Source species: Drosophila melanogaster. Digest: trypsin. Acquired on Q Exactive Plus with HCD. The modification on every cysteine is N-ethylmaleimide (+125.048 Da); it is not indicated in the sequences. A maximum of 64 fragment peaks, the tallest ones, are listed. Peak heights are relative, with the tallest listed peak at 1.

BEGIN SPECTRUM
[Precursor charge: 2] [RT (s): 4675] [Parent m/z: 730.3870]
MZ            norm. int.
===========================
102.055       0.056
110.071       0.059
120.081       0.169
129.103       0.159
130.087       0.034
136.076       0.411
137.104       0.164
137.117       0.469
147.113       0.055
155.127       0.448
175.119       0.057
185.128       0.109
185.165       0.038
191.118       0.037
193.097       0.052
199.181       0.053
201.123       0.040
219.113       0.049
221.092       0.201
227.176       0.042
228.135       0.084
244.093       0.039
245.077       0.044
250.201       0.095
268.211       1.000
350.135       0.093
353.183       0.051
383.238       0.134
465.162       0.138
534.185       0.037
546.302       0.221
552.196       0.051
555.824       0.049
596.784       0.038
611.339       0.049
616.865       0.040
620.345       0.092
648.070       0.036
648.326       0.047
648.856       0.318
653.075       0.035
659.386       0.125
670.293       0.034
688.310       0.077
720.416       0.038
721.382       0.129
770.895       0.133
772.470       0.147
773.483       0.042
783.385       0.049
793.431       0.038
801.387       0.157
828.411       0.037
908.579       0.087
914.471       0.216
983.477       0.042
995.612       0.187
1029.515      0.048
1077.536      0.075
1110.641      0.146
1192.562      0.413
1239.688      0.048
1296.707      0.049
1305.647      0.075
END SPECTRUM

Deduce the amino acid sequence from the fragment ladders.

The precursor appears at m/z 730.3870 with charge 2+; its neutral mass is 1458.759 Da.

With water plus a proton (19.018) as the starting point, the y ladder from the C-terminus reads:
y1 155.127: +136.109 = K(+8.01)
y2 268.211: +113.084 = L/I
y3 383.238: +115.027 = D
y4 546.302: +163.064 = Y
y5 659.386: +113.084 = L/I
y6 772.470: +113.084 = L/I
y7 908.579: +136.109 = K(+8.01)
y8 995.612: +87.033 = S
y9 1110.641: +115.029 = D
y10 1239.688: +129.047 = E
y11 1296.707: +57.019 = G
From the last y ion to the intact peptide (MH+): 163.06 = Y

The b ladder begins at 1.007 (a proton) and is read from the N-terminus:
b2 221.092: +220.085 = a mass that would fit G + Y
b3 350.135: +129.043 = E
b4 465.162: +115.027 = D
b5 552.196: +87.034 = S
b6 688.310: +136.114 = K(+8.01)
b7 801.387: +113.077 = L/I
b8 914.471: +113.084 = L/I
b9 1077.536: +163.065 = Y
b10 1192.562: +115.026 = D
b11 1305.647: +113.085 = L/I
From the final b ion to the full peptide (MH+, water subtracted): 136.11 = K(+8.01)

The peptide in the match is YGEDSK(+8)LIYDLK(+8), at 1458.758 Da by calculation. Caveat: nothing in these steps tells L from I.

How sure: very high
Fragment assignments: 102.06 [E immonium], 136.08 [Y immonium], 137.12 [y(1)-H2O], 155.13 [y(1)], 193.10 [a(2)], 199.18 [LI-CO internal], 221.09 [b(2)], 227.18 [LI internal], 245.08 [ED internal], 250.20 [y(2)-H2O], 268.21 [y(2)], 350.14 [b(3)], 383.24 [y(3)], 465.16 [b(4)], 534.19 [b(5)-H2O], 546.30 [y(4)], 552.20 [b(5)], 555.82 [y(9)++], 596.78 [b(10)++], 611.34 [y(10)-H2O++], 620.35 [y(10)++], 648.86 [y(11)++], 659.39 [y(5)], 670.29 [b(6)-H2O], 688.31 [b(6)], 721.38 [precursor-H2O++], 772.47 [y(6)], 801.39 [b(7)], 908.58 [y(7)], 914.47 [b(8)], 995.61 [y(8)], 1077.54 [b(9)], 1110.64 [y(9)], 1192.56 [b(10)], 1239.69 [y(10)], 1296.71 [y(11)], 1305.65 [b(11)]